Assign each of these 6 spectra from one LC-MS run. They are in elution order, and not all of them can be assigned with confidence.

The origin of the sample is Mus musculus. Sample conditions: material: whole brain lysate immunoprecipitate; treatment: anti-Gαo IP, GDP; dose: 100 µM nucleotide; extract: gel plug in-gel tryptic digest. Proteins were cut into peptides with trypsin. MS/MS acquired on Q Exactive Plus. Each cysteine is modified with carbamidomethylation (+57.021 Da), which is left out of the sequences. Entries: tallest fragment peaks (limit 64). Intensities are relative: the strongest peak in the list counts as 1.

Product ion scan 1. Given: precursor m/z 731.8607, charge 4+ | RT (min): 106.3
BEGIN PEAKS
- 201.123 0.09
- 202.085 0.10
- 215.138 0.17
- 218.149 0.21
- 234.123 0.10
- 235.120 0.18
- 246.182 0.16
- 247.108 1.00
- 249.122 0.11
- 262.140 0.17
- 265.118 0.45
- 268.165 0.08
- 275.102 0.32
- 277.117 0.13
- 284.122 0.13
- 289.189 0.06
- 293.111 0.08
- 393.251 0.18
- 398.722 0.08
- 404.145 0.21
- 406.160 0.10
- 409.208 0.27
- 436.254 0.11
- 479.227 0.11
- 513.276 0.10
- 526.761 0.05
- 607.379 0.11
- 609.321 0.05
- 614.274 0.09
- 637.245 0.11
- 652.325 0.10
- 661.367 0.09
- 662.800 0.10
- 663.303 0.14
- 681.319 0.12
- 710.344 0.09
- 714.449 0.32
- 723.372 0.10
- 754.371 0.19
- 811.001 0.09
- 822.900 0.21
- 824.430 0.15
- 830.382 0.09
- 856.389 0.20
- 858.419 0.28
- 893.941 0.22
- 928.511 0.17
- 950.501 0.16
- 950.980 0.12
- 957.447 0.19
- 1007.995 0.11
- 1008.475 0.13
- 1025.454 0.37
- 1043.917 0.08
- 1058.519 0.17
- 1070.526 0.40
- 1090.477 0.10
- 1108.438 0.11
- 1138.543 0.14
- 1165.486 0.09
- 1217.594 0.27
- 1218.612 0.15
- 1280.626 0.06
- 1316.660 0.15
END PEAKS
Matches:
1. KFEEFQTDLAAHEERVNEVSQ[Deamidated]FAAK, probability 85%
2. KFEEFQTDLAAHEERVN[Deamidated]EVSQFAAK, probability 10%
PTMs: deamidation on Q21; Monoisotopic mass: 2923.3988 Da; Error: +5.1 ppm; Neutral mass: 2923.414 Da
Assigned peaks, assuming the first: 201.123 [y2-NH3] | 218.149 [y2] | 289.189 [y3] | 406.160 [int FEE] | 436.254 [y4] | 652.325 [y6] | 663.303 [b5-H2O] | 681.319 [b5] | 754.371 [y13^2+] | 822.900 [y14^2+] | 830.382 [b21^3+] | 858.419 [y15^2+] | 893.941 [y16^2+] | 957.447 [b16-NH3^2+] | 1007.995 [y18^2+] | 1025.454 [b8] | 1058.519 [y19^2+] | 1138.543 [b9] | 1280.626 [b11]

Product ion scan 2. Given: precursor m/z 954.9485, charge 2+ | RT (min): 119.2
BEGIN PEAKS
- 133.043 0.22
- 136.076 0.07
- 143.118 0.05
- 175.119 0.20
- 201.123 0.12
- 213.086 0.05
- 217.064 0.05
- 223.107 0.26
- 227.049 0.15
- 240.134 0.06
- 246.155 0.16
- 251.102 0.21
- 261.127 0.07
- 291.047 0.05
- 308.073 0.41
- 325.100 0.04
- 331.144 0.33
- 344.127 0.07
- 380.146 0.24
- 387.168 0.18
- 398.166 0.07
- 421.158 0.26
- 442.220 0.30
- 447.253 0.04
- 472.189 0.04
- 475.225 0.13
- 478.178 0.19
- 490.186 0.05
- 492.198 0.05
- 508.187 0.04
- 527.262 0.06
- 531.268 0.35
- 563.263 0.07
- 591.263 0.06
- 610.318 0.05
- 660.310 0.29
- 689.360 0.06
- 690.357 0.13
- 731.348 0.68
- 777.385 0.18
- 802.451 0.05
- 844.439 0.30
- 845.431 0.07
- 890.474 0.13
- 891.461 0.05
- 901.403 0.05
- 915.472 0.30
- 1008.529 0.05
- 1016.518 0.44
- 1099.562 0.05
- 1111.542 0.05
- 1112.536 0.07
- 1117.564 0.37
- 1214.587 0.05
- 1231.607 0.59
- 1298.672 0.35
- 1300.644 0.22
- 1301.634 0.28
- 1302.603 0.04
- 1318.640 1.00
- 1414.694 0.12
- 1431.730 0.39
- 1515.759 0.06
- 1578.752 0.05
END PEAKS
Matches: none found
Neutral mass: 1907.882 Da

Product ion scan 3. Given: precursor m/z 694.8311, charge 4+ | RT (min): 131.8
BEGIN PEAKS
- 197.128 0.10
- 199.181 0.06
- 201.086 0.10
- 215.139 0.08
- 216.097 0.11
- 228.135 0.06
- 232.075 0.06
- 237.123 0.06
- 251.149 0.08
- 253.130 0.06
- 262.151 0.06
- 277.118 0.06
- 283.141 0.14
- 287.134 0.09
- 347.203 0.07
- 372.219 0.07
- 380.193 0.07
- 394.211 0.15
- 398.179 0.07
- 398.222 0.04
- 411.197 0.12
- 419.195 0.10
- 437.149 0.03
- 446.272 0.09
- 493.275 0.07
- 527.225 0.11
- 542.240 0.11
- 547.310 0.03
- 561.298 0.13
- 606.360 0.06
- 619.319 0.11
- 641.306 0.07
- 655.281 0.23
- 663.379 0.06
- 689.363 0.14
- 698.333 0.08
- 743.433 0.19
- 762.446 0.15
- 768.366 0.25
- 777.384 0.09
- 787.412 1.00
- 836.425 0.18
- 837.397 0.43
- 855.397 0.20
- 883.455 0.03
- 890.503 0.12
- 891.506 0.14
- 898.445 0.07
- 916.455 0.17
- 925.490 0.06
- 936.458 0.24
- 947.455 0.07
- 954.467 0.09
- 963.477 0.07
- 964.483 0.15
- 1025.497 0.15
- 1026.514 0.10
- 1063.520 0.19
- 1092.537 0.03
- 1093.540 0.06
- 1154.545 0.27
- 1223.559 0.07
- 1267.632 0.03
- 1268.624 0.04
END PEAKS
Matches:
1. [Delta:H(2)C(2)]-AYHEQLSVAEITNACFEPANQMVK, probability 85%
PTMs: an acetaldehyde adduct on the N-terminus; Monoisotopic mass: 2775.2996 Da; Error: -1.6 ppm; Neutral mass: 2775.295 Da
Assigned peaks: 197.128 [int IT-H2O] | 201.086 [int AE] | 215.139 [int IT] | 216.097 [int TN] | 232.075 [int AC] | 277.118 [int FE] | 283.141 [int PAN] | 287.134 [int TNA] | 394.211 [y7^2+] | 398.179 [b3] | 411.197 [int PANQ] | 419.195 [b7-H2O^2+] | 437.149 [int CFE] | 527.225 [b4] | 542.240 [int PANQM] | 619.319 [y5] | 641.306 [int PANQMV] | 655.281 [b5] | 768.366 [b6] | 777.384 [b14^2+] | 787.412 [y7] | 837.397 [b7-H2O] | 855.397 [b7] | 898.445 [y8-H2O] | 916.455 [y8] | 936.458 [b8-H2O] | 954.467 [b8] | 1025.497 [b9] | 1063.520 [y9] | 1154.545 [b10] | 1223.559 [y10] | 1267.632 [b11] | 1268.624 [b11 isotope]

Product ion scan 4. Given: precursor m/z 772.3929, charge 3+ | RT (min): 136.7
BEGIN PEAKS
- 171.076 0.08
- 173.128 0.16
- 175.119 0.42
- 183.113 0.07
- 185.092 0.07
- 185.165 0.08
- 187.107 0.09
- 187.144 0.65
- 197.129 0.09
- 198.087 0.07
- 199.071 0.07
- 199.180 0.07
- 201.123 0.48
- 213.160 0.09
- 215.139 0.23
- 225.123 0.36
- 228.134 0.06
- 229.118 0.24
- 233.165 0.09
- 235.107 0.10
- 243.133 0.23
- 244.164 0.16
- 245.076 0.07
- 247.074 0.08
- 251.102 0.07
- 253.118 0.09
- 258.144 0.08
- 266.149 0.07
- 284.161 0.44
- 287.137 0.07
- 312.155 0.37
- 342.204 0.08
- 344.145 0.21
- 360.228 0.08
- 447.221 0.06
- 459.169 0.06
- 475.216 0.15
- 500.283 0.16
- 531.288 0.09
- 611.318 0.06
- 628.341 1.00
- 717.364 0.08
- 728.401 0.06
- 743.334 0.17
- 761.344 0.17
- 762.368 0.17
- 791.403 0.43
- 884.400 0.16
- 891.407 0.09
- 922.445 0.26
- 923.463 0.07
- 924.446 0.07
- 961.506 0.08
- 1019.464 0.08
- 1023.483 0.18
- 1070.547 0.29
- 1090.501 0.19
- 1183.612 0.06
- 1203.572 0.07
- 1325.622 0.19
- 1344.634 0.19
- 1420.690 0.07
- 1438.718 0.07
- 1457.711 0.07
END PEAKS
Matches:
1. KDLFANTVLSGGSTMYPGIADR isolated at M+2, probability 90%
PTMs: none; Monoisotopic mass: 2312.1471 Da; Neutral mass: 2314.157 Da (M+2 peak)
Assigned peaks: 175.119 [y1] | 258.144 [int LSG] | 266.149 [y5^2+] | 287.137 [int ANT] | 447.221 [int DLFA] | 531.288 [y5] | 611.318 [y6-NH3] | 628.341 [y6] | 791.403 [y7] | 922.445 [y8] | 1023.483 [y9]

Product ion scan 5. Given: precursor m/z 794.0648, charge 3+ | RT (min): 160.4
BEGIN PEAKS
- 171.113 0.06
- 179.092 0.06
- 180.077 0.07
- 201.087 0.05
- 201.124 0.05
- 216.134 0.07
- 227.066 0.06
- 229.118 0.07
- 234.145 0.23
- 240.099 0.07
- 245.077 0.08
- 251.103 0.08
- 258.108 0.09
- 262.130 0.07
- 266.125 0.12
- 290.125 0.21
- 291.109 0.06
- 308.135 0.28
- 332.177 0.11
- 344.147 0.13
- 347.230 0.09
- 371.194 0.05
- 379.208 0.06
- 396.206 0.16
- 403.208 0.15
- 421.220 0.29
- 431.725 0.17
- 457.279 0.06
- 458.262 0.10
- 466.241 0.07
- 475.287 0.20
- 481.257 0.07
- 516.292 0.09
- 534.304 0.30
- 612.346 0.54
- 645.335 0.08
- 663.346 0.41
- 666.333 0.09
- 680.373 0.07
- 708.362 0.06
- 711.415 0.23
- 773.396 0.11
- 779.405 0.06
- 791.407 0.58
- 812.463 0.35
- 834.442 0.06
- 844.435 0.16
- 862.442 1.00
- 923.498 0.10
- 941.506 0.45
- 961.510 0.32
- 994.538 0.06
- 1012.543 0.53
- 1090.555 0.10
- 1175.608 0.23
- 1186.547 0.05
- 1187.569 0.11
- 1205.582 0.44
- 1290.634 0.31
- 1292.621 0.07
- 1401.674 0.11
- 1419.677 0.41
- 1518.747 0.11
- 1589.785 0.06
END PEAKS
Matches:
1. [Acetyl]-HQILEQAVEDYAETVHQLSK, probability 90%
PTMs: acetylation on the N-terminus; Monoisotopic mass: 2379.1707 Da; Error: +0.8 ppm; Neutral mass: 2379.173 Da
Assigned peaks: 171.113 [int AV] | 180.077 [b1] | 201.087 [int AE] | 201.124 [int TV] | 216.134 [y2-H2O] | 227.066 [int ED-H2O] | 229.118 [int VE] | 234.145 [y2] | 240.099 [int EQ-H2O] | 245.077 [int ED] | 258.108 [int EQ] | 266.125 [int HQ] | 290.125 [b2-H2O] | 291.109 [b2-NH3] | 308.135 [b2] | 332.177 [b5^2+] | 344.147 [int VED] | 347.230 [y3] | 371.194 [int LEQ] | 379.208 [int HQL] | 396.206 [b6^2+] | 403.208 [b3-H2O] | 421.220 [b3] | 431.725 [b7^2+] | 457.279 [y4-H2O] | 458.262 [y4-NH3] | 466.241 [int TVHQ] | 475.287 [y4] | 481.257 [b8^2+] | 516.292 [b4-H2O] | 534.304 [b4] | 612.346 [y5] | 645.335 [b5-H2O] | 663.346 [b5] | 711.415 [y6] | 773.396 [b6-H2O] | 791.407 [b6] | 812.463 [y7] | 834.442 [a7] | 844.435 [b7-H2O] | 862.442 [b7] | 923.498 [y8-H2O] | 941.506 [y8] | 961.510 [b8] | 994.538 [y9-H2O] | 1012.543 [y9] | 1090.555 [b9] | 1175.608 [y10] | 1187.569 [b10-H2O] | 1205.582 [b10] | 1290.634 [y11] | 1401.674 [y12-H2O] | 1419.677 [y12] | 1518.747 [y13] | 1589.785 [y14]

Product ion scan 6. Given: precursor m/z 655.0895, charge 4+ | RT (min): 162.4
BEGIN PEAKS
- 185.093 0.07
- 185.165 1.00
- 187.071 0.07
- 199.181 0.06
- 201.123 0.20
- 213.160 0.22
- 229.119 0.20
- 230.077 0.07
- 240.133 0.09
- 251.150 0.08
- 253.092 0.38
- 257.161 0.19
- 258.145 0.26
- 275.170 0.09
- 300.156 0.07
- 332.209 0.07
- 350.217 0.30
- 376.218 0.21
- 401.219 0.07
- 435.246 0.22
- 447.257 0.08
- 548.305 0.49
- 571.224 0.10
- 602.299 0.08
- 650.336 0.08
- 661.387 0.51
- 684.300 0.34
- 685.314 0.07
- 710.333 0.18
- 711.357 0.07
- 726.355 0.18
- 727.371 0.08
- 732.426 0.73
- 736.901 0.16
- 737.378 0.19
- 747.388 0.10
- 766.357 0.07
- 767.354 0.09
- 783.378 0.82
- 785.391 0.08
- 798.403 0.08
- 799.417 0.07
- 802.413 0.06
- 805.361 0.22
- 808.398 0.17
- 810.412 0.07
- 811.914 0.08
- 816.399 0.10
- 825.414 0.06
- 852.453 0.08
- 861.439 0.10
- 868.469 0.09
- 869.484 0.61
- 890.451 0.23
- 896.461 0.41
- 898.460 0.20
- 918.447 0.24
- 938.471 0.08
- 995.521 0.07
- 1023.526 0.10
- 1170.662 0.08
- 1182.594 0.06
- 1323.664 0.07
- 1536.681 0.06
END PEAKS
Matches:
1. VIHDNFGIVEGLMTTVHAITATQK and a sodium ion in place of a proton (+21.982 Da), position not fixed by the fragments, probability 90%
Neutral mass: 2616.329 Da
Assigned peaks: 185.165 [a2] | 201.123 [int TV] | 213.160 [b2] | 230.077 [int DN] | 251.150 [int IH] | 253.092 [int HD] | 257.161 [y2-H2O] | 258.145 [y2-NH3] | 275.170 [y2] | 332.209 [b3-H2O] | 350.217 [b3] | 376.218 [y3] | 435.246 [y8^2+] | 447.257 [y4] | 548.305 [y5] | 602.299 [b11^2+] | 661.387 [y6] | 726.355 [b6] | 732.426 [y7] | 766.357 [b7-NH3] | 783.378 [b7] | 802.413 [y22^3+] | 811.914 [y15^2+] | 816.399 [b15-H2O^2+] | 825.414 [b15^2+] | 852.453 [y8-NH3] | 861.439 [y16^2+] | 868.469 [a8] | 869.484 [y8] | 896.461 [b8] | 995.521 [b9] | 1170.662 [y11]